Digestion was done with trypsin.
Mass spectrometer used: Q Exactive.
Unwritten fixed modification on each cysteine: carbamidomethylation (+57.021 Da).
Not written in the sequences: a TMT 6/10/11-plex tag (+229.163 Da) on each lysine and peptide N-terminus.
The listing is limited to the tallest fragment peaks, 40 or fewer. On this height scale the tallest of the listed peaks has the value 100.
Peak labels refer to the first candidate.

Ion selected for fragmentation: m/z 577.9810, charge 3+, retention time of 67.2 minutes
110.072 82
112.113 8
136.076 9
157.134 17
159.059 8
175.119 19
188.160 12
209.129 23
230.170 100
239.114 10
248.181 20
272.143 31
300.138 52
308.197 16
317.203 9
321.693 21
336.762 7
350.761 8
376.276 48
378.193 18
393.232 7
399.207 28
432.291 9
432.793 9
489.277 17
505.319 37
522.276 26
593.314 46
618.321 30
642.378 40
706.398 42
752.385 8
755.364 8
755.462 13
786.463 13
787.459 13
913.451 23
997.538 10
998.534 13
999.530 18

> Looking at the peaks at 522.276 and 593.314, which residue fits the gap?
Between the peaks lies a gap of 71.038, matching alanine (A), for which the residue mass is 71.037.

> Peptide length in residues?
13 residues long.

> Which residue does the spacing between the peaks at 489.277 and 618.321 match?
The match is glutamate (E): gap 129.044, residue mass 129.043.

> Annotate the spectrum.
175.119 [y1 +R], 489.277 [y4 +SNI], 618.321 [y5 +E], 378.193 [y6²⁺ +H], 913.451 [y8 +GT], 393.232 [b1 +Y], 522.276 [b2 +E], 593.314 [b3 +A], 706.398 [b4 +L], 110.072 [immonium H], 136.076 [immonium Y], 230.170 [tag ion]

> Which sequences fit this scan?
YEALIGTHESNIR - 99%

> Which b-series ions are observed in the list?
b1, b2, b3 and b4.